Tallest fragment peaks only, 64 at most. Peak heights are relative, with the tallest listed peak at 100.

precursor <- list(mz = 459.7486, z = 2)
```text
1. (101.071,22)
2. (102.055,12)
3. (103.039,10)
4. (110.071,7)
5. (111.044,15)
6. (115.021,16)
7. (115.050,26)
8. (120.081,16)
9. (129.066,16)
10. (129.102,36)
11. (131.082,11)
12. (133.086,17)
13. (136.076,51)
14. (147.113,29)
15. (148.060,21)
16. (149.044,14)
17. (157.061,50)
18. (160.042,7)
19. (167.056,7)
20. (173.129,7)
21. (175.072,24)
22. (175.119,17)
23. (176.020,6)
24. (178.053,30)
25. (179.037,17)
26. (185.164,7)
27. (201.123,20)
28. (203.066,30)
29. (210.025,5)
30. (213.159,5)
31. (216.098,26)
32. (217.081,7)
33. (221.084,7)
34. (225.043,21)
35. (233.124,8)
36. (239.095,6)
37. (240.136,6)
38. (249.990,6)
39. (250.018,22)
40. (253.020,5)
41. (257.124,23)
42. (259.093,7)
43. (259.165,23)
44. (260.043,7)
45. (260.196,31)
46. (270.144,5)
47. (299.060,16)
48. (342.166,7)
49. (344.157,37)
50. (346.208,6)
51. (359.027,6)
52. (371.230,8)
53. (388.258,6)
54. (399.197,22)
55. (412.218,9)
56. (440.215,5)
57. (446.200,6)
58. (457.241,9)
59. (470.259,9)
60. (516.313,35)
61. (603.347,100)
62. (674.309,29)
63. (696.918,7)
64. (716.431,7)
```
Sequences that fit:
* SDLSGAQIK (confidence 99%)
PTMs: none
Chemical formula: C38H67N11O15
Calculated mass: 917.4818 Da
Mass error: +0.9 ppm
Backbone bonds with an ion: 6 of 8
Termini: one end was not made by the enzyme
Residues whose order the peaks leave open: S1-D2, G5-A6
Annotation:
101.071  immonium Q
129.102  y1-H2O
147.113  y1
175.072  a2
203.066  b2
216.098  internal SGA
257.124  internal GAQ
260.196  y2
344.157  internal SGAQ
371.230  y3-NH3
388.258  y3
516.313  y5
603.347  y6
716.431  y7

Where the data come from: The biological material was derived from Mus musculus. For digestion, trypsin was used. Recorded on Q Exactive HF.